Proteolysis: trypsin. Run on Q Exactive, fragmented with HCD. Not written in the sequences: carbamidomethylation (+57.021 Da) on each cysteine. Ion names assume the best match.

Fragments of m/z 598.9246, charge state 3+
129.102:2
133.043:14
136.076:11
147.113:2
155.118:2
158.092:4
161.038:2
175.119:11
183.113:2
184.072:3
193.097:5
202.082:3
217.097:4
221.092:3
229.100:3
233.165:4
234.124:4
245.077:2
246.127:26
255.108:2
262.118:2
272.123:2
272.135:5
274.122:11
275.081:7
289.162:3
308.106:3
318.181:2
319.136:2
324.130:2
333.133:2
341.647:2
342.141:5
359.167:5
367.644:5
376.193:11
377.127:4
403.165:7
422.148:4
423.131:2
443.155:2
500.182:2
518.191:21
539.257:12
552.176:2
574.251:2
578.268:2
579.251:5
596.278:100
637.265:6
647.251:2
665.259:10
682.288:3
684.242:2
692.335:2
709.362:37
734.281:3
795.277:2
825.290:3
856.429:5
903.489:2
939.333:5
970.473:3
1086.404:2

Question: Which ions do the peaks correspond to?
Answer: 175.12 [y1]; 289.16 [y2]; 376.19 [y3]; 539.26 [y4]; 596.28 [y5]; 709.36 [y6]; 856.43 [y7]; 970.47 [y8]; 274.12 [b2]; 403.17 [b3]; 518.19 [b4]; 665.26 [b5]; 825.29 [b6]; 939.33 [b7]; 1086.40 [b8]; 158.09 [y1-NH3]; 272.14 [y2-NH3]; 359.17 [y3-NH3]; 578.27 [y5-H2O]; 579.25 [y5-NH3]; 692.34 [y6-NH3]; 500.18 [b4-H2O]; 647.25 [b5-H2O]; 133.04 [a1]; 246.13 [a2]; 637.27 [a5]; 184.07 [SN-H2O internal]; 193.10 [GY-CO internal]; 202.08 [SN internal]; 221.09 [GY internal]; 234.12 [NF-CO internal]; 245.08 [ED internal]; 262.12 [NF internal]; 275.08 [CN internal]; 308.11 [FC internal]; 318.18 [FLG internal]; 422.15 [FCN internal]; 423.13 [DFC internal]; 552.18 [EDFC internal]; 136.08 [Y immonium]

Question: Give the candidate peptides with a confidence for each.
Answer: {"CIEDFCNFLGYSNR": "99%"}

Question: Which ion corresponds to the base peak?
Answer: m/z 596.278 represents y5, namely the last 5 residues (GYSNR), charge 1+.

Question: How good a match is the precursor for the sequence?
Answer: Error in ppm: +1.0 (calculated m/z 598.9240).